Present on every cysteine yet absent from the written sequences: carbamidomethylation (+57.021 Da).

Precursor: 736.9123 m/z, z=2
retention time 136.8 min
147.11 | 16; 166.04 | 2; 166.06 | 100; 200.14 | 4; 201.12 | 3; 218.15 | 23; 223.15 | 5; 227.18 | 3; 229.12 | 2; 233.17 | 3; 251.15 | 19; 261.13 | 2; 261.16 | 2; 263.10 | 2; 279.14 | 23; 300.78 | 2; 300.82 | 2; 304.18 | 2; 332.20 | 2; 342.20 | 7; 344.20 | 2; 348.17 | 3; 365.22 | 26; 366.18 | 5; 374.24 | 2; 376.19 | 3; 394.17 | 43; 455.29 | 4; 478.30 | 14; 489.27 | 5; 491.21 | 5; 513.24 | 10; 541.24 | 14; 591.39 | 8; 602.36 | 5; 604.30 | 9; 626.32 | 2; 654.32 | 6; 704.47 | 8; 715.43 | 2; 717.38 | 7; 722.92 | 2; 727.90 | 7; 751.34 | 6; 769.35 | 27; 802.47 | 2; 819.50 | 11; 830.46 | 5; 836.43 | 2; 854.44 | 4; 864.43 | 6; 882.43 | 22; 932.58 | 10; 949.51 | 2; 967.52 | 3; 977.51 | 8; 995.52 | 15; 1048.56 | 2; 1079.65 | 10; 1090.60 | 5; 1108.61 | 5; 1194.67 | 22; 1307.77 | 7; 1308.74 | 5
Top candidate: [Formyl]-HLDFLDILLFAK
Match confidence: 0.90
Mods: formylation on the N-terminus
Chemical formula: C72H109N15O18
Calculated mass: 1471.8075 Da
Explained intensity: 90%
Bond coverage: 11 of 11
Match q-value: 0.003
Neutral mass: 1471.810 Da
Fragment annotation:
147.11	y1
166.06	b1
200.14	y2-H2O
201.12	y2-NH3
218.15	y2
227.18	internal IL
229.12	internal LD
233.17	internal FL-CO
251.15	a2
261.13	b2-H2O
261.16	internal FL
263.10	internal DF
279.14	b2
332.20	internal LFA
342.20	internal LDI
365.22	y3
366.18	a3
374.24	internal LLF
376.19	internal LDF
394.17	b3
455.29	internal LDIL
478.30	y4
489.27	internal LDFL
491.21	internal DFLD
513.24	a4
541.24	b4
591.39	y5
654.32	b5
704.47	y6
727.90	precursor-H2O(2+)
751.34	b6-H2O
769.35	b6
802.47	y7-NH3
819.50	y7
854.44	a7
864.43	b7-H2O
882.43	b7
932.58	y8
967.52	a8
977.51	b8-H2O
995.52	b8
1079.65	y9
1090.60	b9-H2O
1108.61	b9
1194.67	y10
1307.77	y11

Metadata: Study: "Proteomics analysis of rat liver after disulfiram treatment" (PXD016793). This sample is of Rattus norvegicus origin. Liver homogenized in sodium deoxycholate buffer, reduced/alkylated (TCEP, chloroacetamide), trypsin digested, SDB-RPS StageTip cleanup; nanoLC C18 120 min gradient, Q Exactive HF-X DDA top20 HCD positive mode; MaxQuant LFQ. Conditions of this sample: strain: Sprague-Dawley; material: liver; treatment: disulfiram; dose: 100 mg/kg body weight; medium: standard diet; time: 12 weeks. Peptides were produced with trypsin as the protease. How were the ions fragmented? By HCD.